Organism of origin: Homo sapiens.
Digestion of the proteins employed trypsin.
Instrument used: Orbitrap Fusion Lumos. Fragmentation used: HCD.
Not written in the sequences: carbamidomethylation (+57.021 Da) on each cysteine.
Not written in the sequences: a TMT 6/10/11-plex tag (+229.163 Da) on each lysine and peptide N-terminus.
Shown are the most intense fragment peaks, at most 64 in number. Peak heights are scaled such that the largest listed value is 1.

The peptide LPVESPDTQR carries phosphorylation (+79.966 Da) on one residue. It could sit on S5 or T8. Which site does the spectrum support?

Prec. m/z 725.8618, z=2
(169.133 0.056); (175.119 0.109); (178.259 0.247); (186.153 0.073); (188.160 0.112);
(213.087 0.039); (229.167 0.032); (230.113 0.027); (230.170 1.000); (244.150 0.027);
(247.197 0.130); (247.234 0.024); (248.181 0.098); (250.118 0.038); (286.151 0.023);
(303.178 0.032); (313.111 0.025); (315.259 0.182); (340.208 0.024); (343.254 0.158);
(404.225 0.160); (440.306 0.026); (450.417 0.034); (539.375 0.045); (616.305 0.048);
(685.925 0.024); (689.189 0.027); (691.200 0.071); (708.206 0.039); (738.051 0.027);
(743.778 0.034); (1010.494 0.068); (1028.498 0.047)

S5, not T8, is consistent with y3 at 404.225 and y5 at 616.305. The answer is S5, corresponding to LPVES[Phospho]PDTQR.

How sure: 0.99
Labelled peaks: 175.119 is y1, 230.170 is intact tag, 286.151 is y2-NH3, 303.178 is y2, 315.259 is a1, 343.254 is b1, 404.225 is y3, 440.306 is b2, 539.375 is b3, 616.305 is y5, 1010.494 is y9-H3PO4